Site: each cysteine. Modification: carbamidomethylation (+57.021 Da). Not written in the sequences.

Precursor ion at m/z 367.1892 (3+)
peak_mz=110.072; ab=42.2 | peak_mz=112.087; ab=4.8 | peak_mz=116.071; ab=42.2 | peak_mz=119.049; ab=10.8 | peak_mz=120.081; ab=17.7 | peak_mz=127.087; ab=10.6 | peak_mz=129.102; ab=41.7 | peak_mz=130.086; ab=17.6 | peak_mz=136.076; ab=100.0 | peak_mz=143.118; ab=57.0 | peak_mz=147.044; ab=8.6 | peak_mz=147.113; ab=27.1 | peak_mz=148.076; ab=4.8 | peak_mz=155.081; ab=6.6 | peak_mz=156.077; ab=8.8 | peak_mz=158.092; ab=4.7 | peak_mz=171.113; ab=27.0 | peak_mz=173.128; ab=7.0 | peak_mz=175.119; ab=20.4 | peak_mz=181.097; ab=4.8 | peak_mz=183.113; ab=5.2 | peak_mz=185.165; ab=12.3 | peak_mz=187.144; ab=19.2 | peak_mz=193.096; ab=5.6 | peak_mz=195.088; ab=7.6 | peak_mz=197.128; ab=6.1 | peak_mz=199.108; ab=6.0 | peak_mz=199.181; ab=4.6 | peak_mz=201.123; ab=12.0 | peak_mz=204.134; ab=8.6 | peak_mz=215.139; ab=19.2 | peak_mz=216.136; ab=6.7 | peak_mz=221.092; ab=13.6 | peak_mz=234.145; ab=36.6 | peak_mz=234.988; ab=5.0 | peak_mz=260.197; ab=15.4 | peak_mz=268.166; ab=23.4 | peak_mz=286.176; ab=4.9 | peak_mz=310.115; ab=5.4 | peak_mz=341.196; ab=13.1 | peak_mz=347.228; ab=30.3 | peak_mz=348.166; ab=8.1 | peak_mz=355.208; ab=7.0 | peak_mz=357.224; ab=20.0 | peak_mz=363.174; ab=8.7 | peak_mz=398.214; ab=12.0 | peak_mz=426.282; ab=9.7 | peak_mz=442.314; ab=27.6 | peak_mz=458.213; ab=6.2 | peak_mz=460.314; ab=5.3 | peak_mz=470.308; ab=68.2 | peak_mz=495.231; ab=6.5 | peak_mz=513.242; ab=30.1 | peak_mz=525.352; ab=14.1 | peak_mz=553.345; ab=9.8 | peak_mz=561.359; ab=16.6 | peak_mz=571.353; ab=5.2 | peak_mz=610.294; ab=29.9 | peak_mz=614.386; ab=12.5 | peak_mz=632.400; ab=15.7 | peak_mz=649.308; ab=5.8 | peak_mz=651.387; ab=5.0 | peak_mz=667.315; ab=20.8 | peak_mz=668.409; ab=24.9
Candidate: YGLVGPN[+0.9840]GHGK, confident
Calculated mass: 1098.5458 Da
Backbone bonds with an ion: 8 of 10
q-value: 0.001
Order not shown by the fragments: Y1-G2, L3-V4
Ions assigned: 147.113 [y(1)+] | 204.134 [y(2)+] | 341.196 [y(3)+] | 398.214 [y(4)+] | 513.242 [y(5)+] | 610.294 [y(6)+] | 667.315 [y(7)+] | 221.092 [b(2)+] | 129.102 [y(1)-H2O+] | 130.086 [y(1)-NH3+] | 193.096 [a(2)+] | 310.115 [int N[+0.9840]GH] | 110.072 [Imm-H] | 136.076 [Imm-Y]

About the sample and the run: The study's record names Spodoptera frugiperda and Trichoplusia ni. Conditions of this sample: strain: Sf21; material: cells; extract: tryptic peptides, high pH reversed-phase prefractionated; method: MaxQuant Andromeda peak list, HCD FTMS. Digestion: trypsin. Fragment peaks have been charge-reduced to 1+ wherever their charge could be determined.